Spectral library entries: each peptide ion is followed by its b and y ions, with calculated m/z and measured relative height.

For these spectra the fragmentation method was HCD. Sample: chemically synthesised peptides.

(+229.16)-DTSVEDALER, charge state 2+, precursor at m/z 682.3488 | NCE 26
-----
175.119 (I=4199) (y1)
304.162 (I=100) (y2)
345.197 (I=2099) (b1)
417.246 (I=200) (y3)
446.245 (I=700) (b2)
488.283 (I=9999) (y4)
533.277 (I=600) (b3)
603.310 (I=1500) (y5)
632.345 (I=1000) (b4)
732.352 (I=400) (y6)
761.388 (I=1800) (b5)
831.421 (I=400) (y7)
876.415 (I=9198) (b6)
918.453 (I=700) (y8)
947.452 (I=2099) (b7)
1019.500 (I=1899) (y9)
1060.536 (I=1500) (b8)
1189.579 (I=2500) (b9)
-----

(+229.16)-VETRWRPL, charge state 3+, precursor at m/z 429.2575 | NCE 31
-----
132.102 (I=1219) (y1)
229.155 (I=7558) (y2)
329.239 (I=975) (b1)
358.219 (I=7558) (b4(2+))
364.222 (I=5854) (y5(2+))
385.256 (I=2439) (y3)
414.746 (I=1219) (y6(2+))
451.258 (I=1950) (b5(2+))
458.281 (I=732) (b2)
529.309 (I=4389) (b6(2+))
559.329 (I=4877) (b3)
571.335 (I=9999) (y4)
-----

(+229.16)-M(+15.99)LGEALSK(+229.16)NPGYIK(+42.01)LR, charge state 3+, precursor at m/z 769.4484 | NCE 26
-----
175.119 (I=5097) (y1)
288.203 (I=600) (y2)
377.206 (I=3200) (b1)
458.309 (I=1200) (y3)
490.290 (I=1500) (b2)
571.393 (I=500) (y4)
652.886 (I=3000) (b8(2+))
676.354 (I=1600) (b4)
680.419 (I=1600) (y9(2+))
709.908 (I=9999) (b9(2+))
723.935 (I=2300) (y10(2+))
734.456 (I=5297) (y5)
747.391 (I=1600) (b5)
780.477 (I=1300) (y11(2+))
786.945 (I=1200) (b11(2+))
791.477 (I=900) (y6)
815.996 (I=4799) (y12(2+))
860.475 (I=1000) (b6)
868.476 (I=1400) (b12(2+))
880.517 (I=700) (y13(2+))
888.530 (I=6000) (y7)
909.028 (I=2099) (y14(2+))
925.018 (I=1600) (b13(2+))
965.570 (I=3100) (y15(2+))
1002.573 (I=1700) (y8)
1010.071 (I=1300) (b14(2+))
-----

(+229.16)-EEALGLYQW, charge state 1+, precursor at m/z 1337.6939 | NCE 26
-----
333.156 (I=200) (y2)
359.213 (I=700) (b1)
488.255 (I=1800) (b2)
496.219 (I=100) (y3)
559.292 (I=2800) (b3)
672.377 (I=5800) (b4)
729.398 (I=4399) (b5)
779.409 (I=300) (y6)
842.482 (I=9999) (b6)
850.446 (I=200) (y7)
979.488 (I=300) (y8)
1005.545 (I=9301) (b7)
1133.604 (I=9501) (b8)
-----